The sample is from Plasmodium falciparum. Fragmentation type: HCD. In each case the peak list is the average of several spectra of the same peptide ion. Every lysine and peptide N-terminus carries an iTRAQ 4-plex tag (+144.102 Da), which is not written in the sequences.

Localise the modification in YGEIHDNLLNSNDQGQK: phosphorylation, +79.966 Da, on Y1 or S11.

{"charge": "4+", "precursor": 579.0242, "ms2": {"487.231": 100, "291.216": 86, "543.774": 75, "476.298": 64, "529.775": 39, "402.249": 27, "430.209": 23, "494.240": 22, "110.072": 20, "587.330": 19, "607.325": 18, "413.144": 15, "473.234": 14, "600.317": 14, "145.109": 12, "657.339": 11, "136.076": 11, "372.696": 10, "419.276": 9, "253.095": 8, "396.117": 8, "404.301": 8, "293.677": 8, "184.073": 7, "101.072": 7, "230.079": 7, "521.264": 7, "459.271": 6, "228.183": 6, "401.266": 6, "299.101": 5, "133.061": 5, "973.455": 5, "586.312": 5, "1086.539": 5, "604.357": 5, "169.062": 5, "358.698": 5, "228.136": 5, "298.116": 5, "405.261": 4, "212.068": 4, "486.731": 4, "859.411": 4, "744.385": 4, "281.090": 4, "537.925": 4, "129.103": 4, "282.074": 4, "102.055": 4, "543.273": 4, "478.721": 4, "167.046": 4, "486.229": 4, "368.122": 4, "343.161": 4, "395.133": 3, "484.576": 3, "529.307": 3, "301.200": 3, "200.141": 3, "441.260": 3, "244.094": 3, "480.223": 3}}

Ion(s) b6(2+) at 430.209, b7(2+) at 487.231 and b8(2+) at 543.774: match for S11, no match for Y1. The peptide is YGEIHDNLLNS(ph)NDQGQK; the site is S11.

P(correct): 0.99
Identified fragments:
- 101.07: imm. Q
- 102.06: imm. E
- 110.07: imm. H
- 136.08: imm. Y
- 145.11: intact tag
- 200.14: int NL-CO
- 228.14: int NL
- 230.08: int DN
- 244.09: int DQ
- 253.10: int HD
- 291.22: y1
- 343.16: int DNL
- 372.70: b5(2+)
- 395.13: int LNS(ph)
- 401.27: y2-H2O
- 402.25: y2-NH3
- 419.28: y2
- 430.21: b6(2+)
- 459.27: y3-NH3
- 476.30: y3
- 478.72: b7-NH3(2+)
- 480.22: int IHDN
- 487.23: b7(2+)
- 494.24: b3
- 543.77: b8(2+)
- 587.33: y4-NH3
- 600.32: b9(2+)
- 604.36: y4
- 607.33: b4
- 657.34: b10(2+)
- 744.39: b5
- 859.41: b6
- 973.46: b7
- 1086.54: b8